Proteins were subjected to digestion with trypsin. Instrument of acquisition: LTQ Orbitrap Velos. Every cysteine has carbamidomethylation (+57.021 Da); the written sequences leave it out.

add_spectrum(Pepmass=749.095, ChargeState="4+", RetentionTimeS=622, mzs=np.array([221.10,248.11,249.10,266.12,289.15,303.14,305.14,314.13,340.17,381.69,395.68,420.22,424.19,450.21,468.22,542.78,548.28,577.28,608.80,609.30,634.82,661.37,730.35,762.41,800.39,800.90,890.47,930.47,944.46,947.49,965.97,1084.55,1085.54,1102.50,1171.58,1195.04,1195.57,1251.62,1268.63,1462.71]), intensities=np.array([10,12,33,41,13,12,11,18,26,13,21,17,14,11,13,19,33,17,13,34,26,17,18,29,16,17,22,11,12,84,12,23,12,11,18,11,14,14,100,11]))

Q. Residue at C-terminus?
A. That is arginine (R).

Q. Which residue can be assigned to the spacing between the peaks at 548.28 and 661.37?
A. Between the peaks lies a gap of 113.09, matching leucine or isoleucine (L/I), for which the residue mass is 113.08.

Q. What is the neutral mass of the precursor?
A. 2992.351 Da, obtained as 4 × (m/z − 1.00728).

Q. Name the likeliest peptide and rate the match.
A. HQTTHGQTGDTTEHGHPSHGQTIQTGSR (0.99)

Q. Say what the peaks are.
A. 1268.63 -> y12 | 947.49 -> y9 | 266.12 -> b2 | 249.10 -> b2-NH3 | 548.28 -> y5 | 762.41 -> y7 | 634.82 -> y12^2+ | 1084.55 -> y10 | 890.47 -> y8 | 395.68 -> b7^2+ | 542.78 -> y10^2+ | 1171.58 -> y11 | 661.37 -> y6 | 800.90 -> y15^2+ iso1 | 420.22 -> y4 | 577.28 -> y11-H2O^2+ | 800.39 -> y15^2+ | 1251.62 -> y12-NH3 | 424.19 -> internal THGQ | 468.22 -> b4 | 248.11 -> b2-H2O | 303.14 -> b5^2+ | 965.97 -> y18^2+ | 1102.50 -> y21^2+ | 1195.04 -> y23^2+ | 1462.71 -> y14 | 930.47 -> y9-NH3 | 450.21 -> b4-H2O

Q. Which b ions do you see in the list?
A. b2, b4, b5 and b7.

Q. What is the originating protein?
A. Filaggrin-2 (FLG2, Q5D862), residues 1919 to 1946.